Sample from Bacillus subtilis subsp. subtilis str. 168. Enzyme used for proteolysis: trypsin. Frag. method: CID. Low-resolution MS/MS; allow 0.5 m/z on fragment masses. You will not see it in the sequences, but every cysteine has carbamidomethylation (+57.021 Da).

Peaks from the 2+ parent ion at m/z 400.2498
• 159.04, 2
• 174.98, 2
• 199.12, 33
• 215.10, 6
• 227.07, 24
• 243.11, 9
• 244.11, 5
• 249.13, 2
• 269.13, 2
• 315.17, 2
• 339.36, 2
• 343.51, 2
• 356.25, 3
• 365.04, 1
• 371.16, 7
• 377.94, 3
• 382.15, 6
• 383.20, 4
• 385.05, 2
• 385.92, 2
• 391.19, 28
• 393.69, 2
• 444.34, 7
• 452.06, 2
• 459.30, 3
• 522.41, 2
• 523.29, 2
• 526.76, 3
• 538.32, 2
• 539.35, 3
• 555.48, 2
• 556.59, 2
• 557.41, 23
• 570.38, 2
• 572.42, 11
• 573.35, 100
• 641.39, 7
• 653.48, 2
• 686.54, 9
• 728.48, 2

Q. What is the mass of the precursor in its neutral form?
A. 798.485 Da, found by subtracting 1.00728 from the m/z and multiplying the difference by 2.

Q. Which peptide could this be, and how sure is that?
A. LIESIPK (99%)

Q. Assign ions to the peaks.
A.
573.35: y5
199.12: a2
391.19: precursor-18^2
227.07: b2 or y2-17
686.54: y6
444.34: y4
356.25: b3
538.32: b5-18
555.48: y5-18

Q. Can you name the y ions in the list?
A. y4, y5 and y6.

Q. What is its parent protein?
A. tRNA hydroxylation protein P1 (trhP1, O32034), residues 248 to 254.

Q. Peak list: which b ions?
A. b3.

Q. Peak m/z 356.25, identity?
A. Ion: b3. m/z: 356.25. Corresponds to the first 3 residues (LIE), charge 1+.